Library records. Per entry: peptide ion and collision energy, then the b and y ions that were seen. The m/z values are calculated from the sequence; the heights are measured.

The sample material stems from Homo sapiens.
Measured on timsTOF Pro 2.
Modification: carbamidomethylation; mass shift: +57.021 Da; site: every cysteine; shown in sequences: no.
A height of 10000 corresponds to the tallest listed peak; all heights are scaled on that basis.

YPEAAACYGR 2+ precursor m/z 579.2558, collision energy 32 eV
390.166|2418 [b3]
395.204|2388 [y3]
461.203|358 [b4]
555.234|3225 [y4]
626.271|4507 [y5]
697.309|2537 [y6]
768.346|10000 [y7]
897.388|4956 [y8]
994.441|3701 [y9]

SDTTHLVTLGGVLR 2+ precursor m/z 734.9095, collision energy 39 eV
405.162|5454 [b4]
501.314|4758 [y5]
542.221|10000 [b5]
614.398|3635 [y6]
655.305|5132 [b6]
715.446|2512 [y7]
754.373|7593 [b7]
814.515|9839 [y8]
927.599|6255 [y9]
968.505|4385 [b9]
1025.526|2354 [b10]
1064.657|4385 [y10]
1266.753|4065 [y12]

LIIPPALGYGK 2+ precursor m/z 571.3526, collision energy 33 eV
227.175|6821 [b2]
367.198|4692 [y3]
424.219|2539 [y4]
537.303|1743 [y5]
608.340|2281 [y6]
705.393|7207 [y7]
802.446|10000 [y8]
915.530|3435 [y9]